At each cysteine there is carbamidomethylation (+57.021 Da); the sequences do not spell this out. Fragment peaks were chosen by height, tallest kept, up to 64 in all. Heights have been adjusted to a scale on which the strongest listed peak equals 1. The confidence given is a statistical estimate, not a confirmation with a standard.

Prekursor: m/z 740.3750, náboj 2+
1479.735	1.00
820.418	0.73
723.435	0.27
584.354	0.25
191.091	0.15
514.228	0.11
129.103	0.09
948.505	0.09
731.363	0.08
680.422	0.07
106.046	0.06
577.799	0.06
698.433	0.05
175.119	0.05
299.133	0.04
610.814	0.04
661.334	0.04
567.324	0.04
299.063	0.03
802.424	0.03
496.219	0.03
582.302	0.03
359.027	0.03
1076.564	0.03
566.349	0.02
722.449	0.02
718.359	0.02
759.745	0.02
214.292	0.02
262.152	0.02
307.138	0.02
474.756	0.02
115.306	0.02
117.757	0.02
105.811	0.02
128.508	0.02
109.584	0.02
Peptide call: TGTGSGAKPSTASTTR (90%)
Elemental formula: C58H102N20O25
Cleavages seen: 7 of 15
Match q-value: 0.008
From protein: non-specific serine/threonine protein kinase (prkC3, A0ABY3Z494)
Protein positions: 368-383
Taxon: Streptomyces rimosus
Precursor neutral mass: 1478.735 Da
Fragment assignments: y1 +R = 175.119 | y8 = 820.418 | y9 +K = 948.505 | y9^2+ = 474.756 | y11 +GA = 1076.564 | y12^2+ +S = 582.302 | y13^2+ +G = 610.814 | y14^2+ +T = 661.334 | b4-H2O = 299.133 | b7-H2O = 514.228 | parent-H2O^2+ = 731.363 | parent = 1479.735

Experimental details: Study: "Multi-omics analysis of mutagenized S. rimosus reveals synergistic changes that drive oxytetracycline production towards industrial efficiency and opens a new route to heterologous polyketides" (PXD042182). Organism of origin: Streptomyces rimosus subsp. rimosus. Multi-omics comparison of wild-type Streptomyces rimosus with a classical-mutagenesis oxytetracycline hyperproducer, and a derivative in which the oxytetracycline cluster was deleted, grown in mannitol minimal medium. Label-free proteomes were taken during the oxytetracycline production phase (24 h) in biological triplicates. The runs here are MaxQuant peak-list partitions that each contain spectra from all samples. Recorded for this sample: material: cells. Digestion of the proteins employed trypsin. Data were collected on Q Exactive HF. Fragment peaks have been charge-reduced to 1+ wherever their charge could be determined.